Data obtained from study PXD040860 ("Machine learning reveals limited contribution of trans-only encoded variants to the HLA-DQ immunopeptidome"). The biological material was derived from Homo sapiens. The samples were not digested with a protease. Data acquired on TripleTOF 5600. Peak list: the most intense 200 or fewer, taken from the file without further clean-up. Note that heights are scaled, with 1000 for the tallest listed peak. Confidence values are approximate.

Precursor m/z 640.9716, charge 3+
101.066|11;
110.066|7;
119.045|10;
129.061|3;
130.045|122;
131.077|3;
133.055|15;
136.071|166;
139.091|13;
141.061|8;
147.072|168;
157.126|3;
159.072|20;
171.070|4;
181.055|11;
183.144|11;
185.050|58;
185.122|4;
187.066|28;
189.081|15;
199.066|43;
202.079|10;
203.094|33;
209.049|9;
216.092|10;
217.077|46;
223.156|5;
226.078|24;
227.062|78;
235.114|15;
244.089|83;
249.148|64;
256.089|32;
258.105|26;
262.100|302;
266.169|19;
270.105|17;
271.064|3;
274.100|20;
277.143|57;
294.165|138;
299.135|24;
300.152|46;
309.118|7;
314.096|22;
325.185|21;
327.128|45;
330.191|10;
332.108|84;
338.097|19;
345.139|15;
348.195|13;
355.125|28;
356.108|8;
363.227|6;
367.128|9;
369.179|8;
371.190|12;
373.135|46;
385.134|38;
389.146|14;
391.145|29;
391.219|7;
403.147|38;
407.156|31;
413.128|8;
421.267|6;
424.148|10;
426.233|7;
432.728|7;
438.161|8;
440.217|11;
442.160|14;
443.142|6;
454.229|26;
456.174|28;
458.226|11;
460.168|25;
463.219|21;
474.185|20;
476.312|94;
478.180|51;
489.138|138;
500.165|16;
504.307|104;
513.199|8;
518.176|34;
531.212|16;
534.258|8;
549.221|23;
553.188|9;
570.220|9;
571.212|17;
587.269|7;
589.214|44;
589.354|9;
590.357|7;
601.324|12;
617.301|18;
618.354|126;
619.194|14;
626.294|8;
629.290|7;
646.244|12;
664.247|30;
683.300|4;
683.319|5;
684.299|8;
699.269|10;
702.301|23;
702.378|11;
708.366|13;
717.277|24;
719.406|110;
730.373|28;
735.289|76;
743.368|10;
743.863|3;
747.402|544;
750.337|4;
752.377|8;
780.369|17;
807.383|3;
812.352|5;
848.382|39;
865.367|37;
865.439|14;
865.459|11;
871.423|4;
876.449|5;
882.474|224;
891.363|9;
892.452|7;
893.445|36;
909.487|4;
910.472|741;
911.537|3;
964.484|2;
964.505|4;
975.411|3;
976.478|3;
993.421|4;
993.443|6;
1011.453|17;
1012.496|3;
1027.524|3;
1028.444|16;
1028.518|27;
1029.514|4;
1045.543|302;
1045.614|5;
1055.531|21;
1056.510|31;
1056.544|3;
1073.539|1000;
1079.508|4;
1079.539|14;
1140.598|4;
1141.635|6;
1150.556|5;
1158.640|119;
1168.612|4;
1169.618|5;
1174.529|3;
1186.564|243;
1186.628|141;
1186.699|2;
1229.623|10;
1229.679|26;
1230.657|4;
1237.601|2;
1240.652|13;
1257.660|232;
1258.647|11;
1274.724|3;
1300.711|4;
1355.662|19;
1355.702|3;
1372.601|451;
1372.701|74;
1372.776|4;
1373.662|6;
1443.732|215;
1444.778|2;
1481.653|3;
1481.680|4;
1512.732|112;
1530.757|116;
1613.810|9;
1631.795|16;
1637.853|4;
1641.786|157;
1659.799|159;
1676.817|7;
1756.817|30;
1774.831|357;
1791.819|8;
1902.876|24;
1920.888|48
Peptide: RHPINEYYIADASEDQ [99%]
Modified residues: none
Matched intensity: 70%
Cleavages seen: 14 of 15
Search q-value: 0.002
Protein: Sortilin-related receptor (SORL1, Q92673)
Position in protein: 343-358
Protein's organism: Homo sapiens
Observed mass: 1919.893 Da
Matched peaks: 1073.54 b8 | 910.47 b7 | 747.40 b6 | 1774.83 b15 | 262.10 y2 | 1045.54 a8 | 1257.66 b10 | 882.47 a7 | 1443.73 b12 | 147.07 y1 | 1659.80 b14 | 1641.79 b14-H2O | 1186.63 b9 | 294.17 b2 | 618.35 b5 | 130.05 y1-NH3 | 1530.76 b13 | 1512.73 b13-H2O | 719.41 a6 | 504.31 b4 | 476.31 a4 | 332.11 internal SED | 244.09 y2-H2O | 735.29 y7 | 1372.70 b11 | 277.14 b2-NH3 | 478.18 y4 | 1920.89 precursor | 373.14 y3-H2O | 848.38 y8 | 403.15 internal DASE | 893.45 b7-NH3 | 407.16 internal NEY | 1056.51 b8-NH3 | 1756.82 b15-H2O | 664.25 y6 | 391.15 y3 | 730.37 b6-NH3 | 454.23 internal PINE | 460.17 y4-H2O | 717.28 y7-H2O | 549.22 y5 | 1055.53 b8-H2O | 463.22 internal YIAD | 1355.66 b11-NH3 | 266.17 a2 | 617.30 internal PINEY | 1011.45 y9 | 780.37 internal PINEYY | 1631.80 a14 | 531.21 y5-H2O | 389.15 internal NEY-H2O | 1240.65 b10-NH3 | 348.20 internal YIA | 646.24 y6-H2O | 601.32 b5-NH3 | 1258.65 b10 13C | 570.22 internal NEYY | 892.45 b7-H2O | 391.22 b3 | 590.36 a5 | 363.23 a3 | 1169.62 b9-NH3 | 993.42 y9-H2O | 1168.61 b9-H2O | 1174.53 y10 | 1056.54 b8-H2O 13C